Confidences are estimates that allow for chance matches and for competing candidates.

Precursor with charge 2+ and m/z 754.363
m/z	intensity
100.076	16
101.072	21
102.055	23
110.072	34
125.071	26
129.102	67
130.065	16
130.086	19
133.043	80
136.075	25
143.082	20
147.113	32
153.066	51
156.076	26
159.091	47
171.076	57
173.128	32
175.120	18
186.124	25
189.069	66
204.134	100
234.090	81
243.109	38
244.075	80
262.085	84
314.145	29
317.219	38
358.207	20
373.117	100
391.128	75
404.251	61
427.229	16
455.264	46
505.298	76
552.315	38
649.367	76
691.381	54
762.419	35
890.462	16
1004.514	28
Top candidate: C(cam)TELNQAWTSLGK (prob. 99%)
PTMs: carbamidomethylation on C1
Elemental formula: C64H102N18O22S
Backbone bonds with an ion: 10 of 12
Protein match: Spectrin alpha chain, non-erythrocytic 1 (Sptan1, P16546)
Position in protein: 1314-1326
Neutral mass: 1506.711 Da
Residues whose order the peaks leave open: C1-T2, N5-Q6
Peak assignments: 204.134 (y2); 373.117 (b3-H2O); 262.085 (b2); 234.090 (a2); 133.043 (a1); 244.075 (b2-H2O); 505.298 (y5); 391.128 (b3); 129.102 (y1-H2O); 404.251 (y4); 691.381 (y6); 159.091 (immonium W); 317.219 (y3); 243.109 (NQ internal); 762.419 (y7); 147.113 (y1); 314.145 (NQA internal); 1004.514 (y9); 186.124 (y2-H2O); 102.055 (immonium E); 101.072 (immonium Q); 130.086 (y1-NH3); 427.229 (LNQA internal)
Apparently also in the isolation window: ASGTGGLSLLPPPPGGK [z=2] - 358.207 (y4); 455.264 (y5); 552.315 (y6); 649.367 (y7)

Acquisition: Sample origin: Mus musculus. Hippocampi homogenised in 25 mM ammonium bicarbonate, digested in-solution with trypsin, and analysed by label-free LC-MS/MS on a Q Exactive. Experimental condition: strain: C57BL/6J; material: hippocampus; time: 7 days after status epilepticus induction. Proteins were subjected to digestion with trypsin. The instrument was Q Exactive.